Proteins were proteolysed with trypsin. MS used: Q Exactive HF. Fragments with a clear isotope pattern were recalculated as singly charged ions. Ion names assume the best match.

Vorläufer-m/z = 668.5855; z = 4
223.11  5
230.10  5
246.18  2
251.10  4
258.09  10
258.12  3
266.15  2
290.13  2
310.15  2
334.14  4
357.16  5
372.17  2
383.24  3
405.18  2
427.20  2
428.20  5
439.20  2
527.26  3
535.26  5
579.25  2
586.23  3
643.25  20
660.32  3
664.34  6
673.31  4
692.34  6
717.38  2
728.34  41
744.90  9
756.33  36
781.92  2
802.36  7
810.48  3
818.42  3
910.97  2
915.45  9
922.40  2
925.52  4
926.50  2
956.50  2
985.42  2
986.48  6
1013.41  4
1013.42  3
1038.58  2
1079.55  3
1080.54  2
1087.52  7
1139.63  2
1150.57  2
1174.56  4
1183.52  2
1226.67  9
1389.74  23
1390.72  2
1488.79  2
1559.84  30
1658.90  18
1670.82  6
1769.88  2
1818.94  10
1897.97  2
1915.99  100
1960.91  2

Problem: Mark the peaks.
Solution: 246.18 (y2 +VK) | 383.24 (y3 +H) | 810.48 (y7) | 925.52 (y8 +D) | 1038.58 (y9 +I) | 1139.63 (y10 +T) | 1226.67 (y11 +S) | 1389.74 (y12 +Y) | 1488.79 (y13 +V) | 744.90 (y13 2+) | 1559.84 (y14 +A) | 1658.90 (y15 +V) | 1818.94 (y16 +C[Carbamidomethyl]) | 1915.99 (y17 +P) | 310.15 (b3 +TAH) | 439.20 (b4 +E) | 586.23 (b5 +M[Oxidation]) | 643.25 (b6 +G) | 756.33 (b7 +I) | 427.20 (b8 2+ +P) | 1013.42 (b9 +C[Carbamidomethyl]) | 1183.52 (b11 +VA) | 1897.97 (y17-H2O) | 579.25 (b6-CH4SO) | 692.34 (b7-CH4SO) | 986.48 (b18-H2O 2+) | 728.34 (a7) | 985.42 (a9) | 223.11 (YS-CO internal) | 230.10 (PC[Carbamidomethyl]-CO internal) | 251.10 (YS internal) | 258.09 (PC[Carbamidomethyl] internal) | 357.16 (PC[Carbamidomethyl]V internal) | 428.20 (GIPC[Carbamidomethyl] internal) | 527.26 (PC[Carbamidomethyl]VAV internal)

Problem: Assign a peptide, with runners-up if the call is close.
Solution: TAHEM[Oxidation]GIPC[Carbamidomethyl]VAVYSTIDKDALHVK
Probability correct: 99%
Alternatives: none

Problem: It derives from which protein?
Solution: Biotin carboxylase, chloroplastic (CAC2, O04983), residues 92 to 115 (other genes whose proteins hold it: 4).

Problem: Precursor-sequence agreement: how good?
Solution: Using the theoretical m/z of 668.5859, one obtains an error of -0.6 ppm.

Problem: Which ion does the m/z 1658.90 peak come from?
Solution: Ion: y15. m/z: 1658.90. Corresponds to the last 15 residues (VAVYSTIDKDALHVK), charge 1+.

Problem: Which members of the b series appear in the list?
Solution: b3, b4, b5, b6, b7, b8, b9 and b11.